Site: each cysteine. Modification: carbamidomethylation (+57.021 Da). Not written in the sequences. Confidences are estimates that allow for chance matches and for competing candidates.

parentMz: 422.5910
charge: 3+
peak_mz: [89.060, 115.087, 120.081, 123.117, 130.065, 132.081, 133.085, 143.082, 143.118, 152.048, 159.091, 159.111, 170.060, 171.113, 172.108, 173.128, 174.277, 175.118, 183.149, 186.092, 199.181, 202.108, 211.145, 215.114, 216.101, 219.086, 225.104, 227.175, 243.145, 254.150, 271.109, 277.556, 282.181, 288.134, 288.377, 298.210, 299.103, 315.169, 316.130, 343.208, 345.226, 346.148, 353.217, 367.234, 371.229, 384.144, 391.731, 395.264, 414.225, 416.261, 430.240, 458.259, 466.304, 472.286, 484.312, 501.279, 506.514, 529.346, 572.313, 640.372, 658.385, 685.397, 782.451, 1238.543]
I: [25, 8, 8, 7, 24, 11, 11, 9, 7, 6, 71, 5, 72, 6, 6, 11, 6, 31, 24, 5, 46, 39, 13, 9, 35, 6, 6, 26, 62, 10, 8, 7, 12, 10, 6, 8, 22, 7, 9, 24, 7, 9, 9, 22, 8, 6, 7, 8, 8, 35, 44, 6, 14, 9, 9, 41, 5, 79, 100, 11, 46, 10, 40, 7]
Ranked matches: {"IIASVPLAASPAR": "very strong, 99%"}
Modified residues: none | Calculated mass: 1264.7503 Da | Precursor error: +0.7 ppm | Share of listed intensity explained: 36% | Cleavages seen: 9 of 12 | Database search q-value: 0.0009 | Protein: Neuronal pentraxin receptor (NPTXR, O95502) | Location: 22-34 | Organism: Homo sapiens | Specificity: one end was not made by the enzyme | Residues whose order the peaks leave open: S4-V5, P11-A12
Fragment matches:
172.108 y3 2+
175.118 y1
199.181 a2
227.175 b2
282.181 internal PLA
298.210 b3
343.208 y3
353.217 internal PLAA
367.234 b4-H2O
371.229 internal IASV
391.731 y8 2+
430.240 y4
466.304 b5-H2O
484.312 b5
501.279 y5
572.313 y6
685.397 y7
782.451 y8

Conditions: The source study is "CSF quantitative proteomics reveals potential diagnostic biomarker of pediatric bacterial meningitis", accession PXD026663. The sample material stems from Homo sapiens. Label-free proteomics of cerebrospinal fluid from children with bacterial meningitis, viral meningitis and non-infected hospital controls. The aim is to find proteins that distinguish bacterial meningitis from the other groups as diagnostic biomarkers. Sample conditions: material: cerebrospinal fluid. Protein cleavage by trypsin. The experiment used Q Exactive as its mass spectrometer. Peaks come from MaxQuant's processed lists, in which most multiply charged fragments are given as 1+.